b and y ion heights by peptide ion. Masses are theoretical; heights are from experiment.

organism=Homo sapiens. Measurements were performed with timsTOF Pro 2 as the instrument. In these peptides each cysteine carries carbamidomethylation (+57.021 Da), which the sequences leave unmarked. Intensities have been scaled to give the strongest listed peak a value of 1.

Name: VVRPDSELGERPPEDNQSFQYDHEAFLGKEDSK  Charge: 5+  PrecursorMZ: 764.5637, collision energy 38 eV
[
1) 234.14 (int. 0.30) y2+
2) 332.17 (int. 0.70) y6++
3) 349.17 (int. 0.30) y3+
4) 448.75 (int. 0.27) b8++
5) 478.21 (int. 0.11) y4+
6) 567.32 (int. 0.49) b5+
7) 606.31 (int. 0.14) y5+
8) 619.83 (int. 0.52) b11++
9) 630.81 (int. 0.45) y11++
10) 654.36 (int. 0.41) b6+
11) 663.33 (int. 0.21) y6+
12) 688.33 (int. 0.58) y12++
13) 769.86 (int. 0.74) y13++
14) 776.41 (int. 0.50) y7+
15) 781.40 (int. 0.26) b14++
16) 783.40 (int. 0.47) b7+
17) 833.89 (int. 0.74) y14++
18) 838.92 (int. 1.00) b15++
19) 895.94 (int. 0.52) b16++
20) 896.48 (int. 0.25) b8+
21) 907.42 (int. 0.49) y15++
22) 923.48 (int. 0.27) y8+
23) 950.94 (int. 0.76) y16++
24) 959.97 (int. 0.39) b17++
25) 994.52 (int. 0.32) y9+
26) 1003.48 (int. 0.53) b18++
27) 1077.02 (int. 0.44) b19++
28) 1123.56 (int. 0.15) y10+
29) 1141.05 (int. 0.41) b20++
30) 1260.62 (int. 0.20) y11+
31) 1375.65 (int. 0.18) y12+
]

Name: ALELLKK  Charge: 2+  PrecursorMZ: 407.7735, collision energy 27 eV
[
1) 275.21 (int. 0.49) y2+
2) 314.17 (int. 1.00) b3+
3) 388.29 (int. 0.84) y3+
4) 501.38 (int. 0.56) y4+
5) 630.42 (int. 0.97) y5+
6) 668.43 (int. 0.67) b6+
7) 743.50 (int. 0.78) y6+
]

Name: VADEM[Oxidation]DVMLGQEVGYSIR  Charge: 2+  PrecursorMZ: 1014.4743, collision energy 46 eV
[
1) 375.24 (int. 1.00) y3+
2) 595.32 (int. 0.75) y5+
3) 694.39 (int. 0.69) y6+
4) 776.31 (int. 0.52) b7+
5) 823.43 (int. 0.58) y7+
6) 907.35 (int. 0.37) b8+
7) 1008.51 (int. 0.53) y9+
8) 1020.44 (int. 0.23) b9+
9) 1121.59 (int. 0.68) y10+
10) 1205.52 (int. 0.57) b11+
11) 1252.64 (int. 0.63) y11+
12) 1351.70 (int. 0.64) y12+
13) 1466.73 (int. 0.11) y13+
]

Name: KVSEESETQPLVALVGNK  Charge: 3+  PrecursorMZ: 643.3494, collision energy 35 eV
[
1) 417.25 (int. 0.44) y4+
2) 509.74 (int. 1.00) b9++
3) 601.37 (int. 0.32) y6+
4) 660.32 (int. 0.43) b6+
5) 700.44 (int. 0.48) y7+
6) 789.36 (int. 0.43) b7+
7) 890.41 (int. 0.25) b8+
8) 910.57 (int. 0.25) y9+
]

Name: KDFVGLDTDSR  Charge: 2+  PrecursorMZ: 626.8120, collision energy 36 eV
[
1) 391.20 (int. 0.39) b3+
2) 478.23 (int. 0.29) y4+
3) 490.27 (int. 0.40) b4+
4) 706.34 (int. 1.00) y6+
5) 763.36 (int. 0.40) y7+
6) 775.40 (int. 0.42) b7+
7) 862.43 (int. 0.06) y8+
8) 876.45 (int. 0.14) b8+
9) 991.47 (int. 0.24) b9+
10) 1009.49 (int. 0.29) y9+
11) 1078.51 (int. 0.23) b10+
12) 1124.52 (int. 0.36) y10+
]

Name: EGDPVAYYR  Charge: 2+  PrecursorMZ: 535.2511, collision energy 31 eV
[
1) 302.10 (int. 0.68) b3+
2) 338.18 (int. 0.45) y2+
3) 501.25 (int. 0.49) y3+
4) 572.28 (int. 1.00) y4+
5) 671.35 (int. 0.49) y5+
6) 768.40 (int. 0.77) y6+
7) 883.43 (int. 0.61) y7+
8) 940.45 (int. 0.30) y8+
]

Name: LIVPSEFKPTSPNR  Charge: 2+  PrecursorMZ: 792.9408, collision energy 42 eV
[
1) 227.18 (int. 0.30) b2+
2) 386.21 (int. 0.81) y3+
3) 473.25 (int. 0.33) y4+
4) 510.33 (int. 1.00) b5+
5) 574.29 (int. 0.31) y5+
6) 671.35 (int. 0.88) y6+
7) 786.44 (int. 0.48) b7+
8) 799.44 (int. 0.35) y7+
9) 946.51 (int. 0.33) y8+
10) 1011.59 (int. 0.06) b9+
11) 1075.55 (int. 0.44) y9+
12) 1112.64 (int. 0.07) b10+
13) 1162.59 (int. 0.07) y10+
14) 1199.67 (int. 0.39) b11+
15) 1259.64 (int. 0.16) y11+
16) 1358.71 (int. 0.32) y12+
17) 1410.76 (int. 0.18) b13+
]

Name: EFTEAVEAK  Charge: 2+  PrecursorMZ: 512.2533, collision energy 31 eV
[
1) 218.15 (int. 0.38) y2+
2) 277.12 (int. 0.24) b2+
3) 347.19 (int. 0.41) y3+
4) 378.17 (int. 0.40) b3+
5) 446.26 (int. 0.41) y4+
6) 517.30 (int. 0.70) y5+
7) 646.34 (int. 0.37) y6+
8) 747.39 (int. 1.00) y7+
9) 894.46 (int. 0.37) y8+
]

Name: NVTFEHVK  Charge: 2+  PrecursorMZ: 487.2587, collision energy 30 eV
[
1) 315.17 (int. 0.92) b3+
2) 383.24 (int. 0.58) y3+
3) 512.28 (int. 0.72) y4+
4) 659.35 (int. 0.50) y5+
5) 760.40 (int. 1.00) y6+
6) 859.47 (int. 0.31) y7+
]

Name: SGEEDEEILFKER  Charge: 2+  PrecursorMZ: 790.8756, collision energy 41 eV
[
1) 274.10 (int. 0.21) b3+
2) 304.16 (int. 1.00) y2+
3) 403.15 (int. 0.57) b4+
4) 432.26 (int. 0.88) y3+
5) 518.17 (int. 0.78) b5+
6) 579.32 (int. 0.26) y4+
7) 647.22 (int. 0.62) b6+
8) 692.41 (int. 0.61) y5+
9) 776.26 (int. 0.39) b7+
10) 805.49 (int. 0.29) y6+
11) 889.34 (int. 0.33) b8+
12) 934.54 (int. 0.65) y7+
13) 1063.58 (int. 0.11) y8+
14) 1178.61 (int. 0.33) y9+
15) 1307.65 (int. 0.25) y10+
]

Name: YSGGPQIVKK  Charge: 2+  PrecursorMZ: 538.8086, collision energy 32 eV
[
1) 251.10 (int. 0.58) b2+
2) 275.21 (int. 0.71) y2+
3) 374.28 (int. 0.68) y3+
4) 462.20 (int. 0.40) b5+
5) 487.36 (int. 0.08) y4+
6) 590.26 (int. 0.75) b6+
7) 712.47 (int. 0.55) y6+
8) 769.49 (int. 0.23) y7+
9) 802.41 (int. 0.46) b8+
10) 826.51 (int. 0.50) y8+
11) 913.55 (int. 1.00) y9+
]

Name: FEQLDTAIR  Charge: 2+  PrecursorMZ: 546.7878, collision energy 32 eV
[
1) 460.29 (int. 1.00) y4+
2) 575.31 (int. 0.55) y5+
3) 688.40 (int. 0.81) y6+
4) 816.46 (int. 0.25) y7+
5) 945.50 (int. 0.62) y8+
]

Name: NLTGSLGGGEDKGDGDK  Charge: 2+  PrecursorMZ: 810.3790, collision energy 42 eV
[
1) 262.14 (int. 0.34) y2+
2) 329.18 (int. 0.53) b3+
3) 386.20 (int. 0.51) b4+
4) 434.19 (int. 0.24) y4+
5) 473.24 (int. 0.49) b5+
6) 491.21 (int. 1.00) y5+
7) 586.32 (int. 0.55) b6+
8) 619.30 (int. 0.43) y6+
9) 757.38 (int. 0.34) b9+
10) 863.37 (int. 0.32) y8+
11) 920.40 (int. 0.78) y9+
12) 977.42 (int. 0.15) y10+
13) 1001.45 (int. 0.27) b11+
14) 1034.44 (int. 0.40) y11+
15) 1147.52 (int. 0.34) y12+
16) 1234.55 (int. 0.32) y13+
17) 1291.58 (int. 0.33) y14+
18) 1358.62 (int. 0.13) b15+
19) 1392.62 (int. 0.40) y15+
]